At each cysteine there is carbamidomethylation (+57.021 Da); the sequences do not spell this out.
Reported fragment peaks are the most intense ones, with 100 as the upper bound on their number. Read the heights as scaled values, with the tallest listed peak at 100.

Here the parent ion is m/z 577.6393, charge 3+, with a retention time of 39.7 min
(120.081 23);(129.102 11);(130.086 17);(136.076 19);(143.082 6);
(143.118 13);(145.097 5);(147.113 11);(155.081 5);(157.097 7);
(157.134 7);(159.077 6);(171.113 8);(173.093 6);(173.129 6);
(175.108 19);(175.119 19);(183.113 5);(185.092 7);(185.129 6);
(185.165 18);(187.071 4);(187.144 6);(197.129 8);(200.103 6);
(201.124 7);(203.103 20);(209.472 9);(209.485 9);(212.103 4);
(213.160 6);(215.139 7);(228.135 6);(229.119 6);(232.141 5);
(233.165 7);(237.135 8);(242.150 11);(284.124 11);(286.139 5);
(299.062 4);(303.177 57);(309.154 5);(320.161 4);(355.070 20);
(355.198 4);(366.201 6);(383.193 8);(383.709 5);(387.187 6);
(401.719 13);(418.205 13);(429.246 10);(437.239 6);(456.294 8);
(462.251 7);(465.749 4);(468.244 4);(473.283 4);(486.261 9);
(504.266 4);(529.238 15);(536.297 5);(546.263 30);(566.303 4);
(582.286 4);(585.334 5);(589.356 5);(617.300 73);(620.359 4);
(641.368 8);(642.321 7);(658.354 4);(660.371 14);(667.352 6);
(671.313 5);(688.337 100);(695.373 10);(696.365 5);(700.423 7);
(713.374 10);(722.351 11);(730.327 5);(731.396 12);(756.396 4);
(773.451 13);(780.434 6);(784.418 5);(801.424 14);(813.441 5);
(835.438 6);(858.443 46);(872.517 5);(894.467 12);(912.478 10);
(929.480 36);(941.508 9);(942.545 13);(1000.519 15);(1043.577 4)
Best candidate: TTTTVNLAAGLAAQDQR
ID confidence: 99%
Modified residues: none
Monoisotopic mass: 1729.8959 Da
Mass error: +0.1 ppm
Intensity explained: 55%
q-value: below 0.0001
Order not shown by the fragments: T3-V5, N6-L7
Ion assignments:
175.119,y1
303.177,y2
418.205,y3
546.263,y4
617.300,y5
309.154,y5 2+
688.337,y6
801.424,y7
858.443,y8
929.480,y9
1000.519,y10
203.103,b2
504.266,b5
731.396,b7
1043.577,b11
529.238,y4-NH3
671.313,y6-NH3
756.396,y15-NH3 2+
185.092,b2-H2O
286.139,b3-H2O
387.187,b4-H2O
486.261,b5-H2O
784.418,b8-H2O
912.478,b10-H2O
175.108,a2
143.082,internal AA
143.118,internal GL-CO
157.134,internal LA-CO
171.113,internal GL
173.129,internal TV-CO
183.113,internal TV-H2O
185.129,internal LA
200.103,internal AQ
201.124,internal TV
228.135,internal NL
242.150,internal AGL

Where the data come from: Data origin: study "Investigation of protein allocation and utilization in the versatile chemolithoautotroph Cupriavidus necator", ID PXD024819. Origin (species): Cupriavidus necator H16. Recorded for this sample: strain: H16 (DSM 428); genome: GCA_000009285.2; material: whole cells; setting: chemostat steady state; medium: minimal medium, ammonium limitation (fructose carbon source); dilution rate: 0.20 per hour. The peptides result from digestion with trypsin. MS/MS on Q Exactive HF, fragmentation by HCD.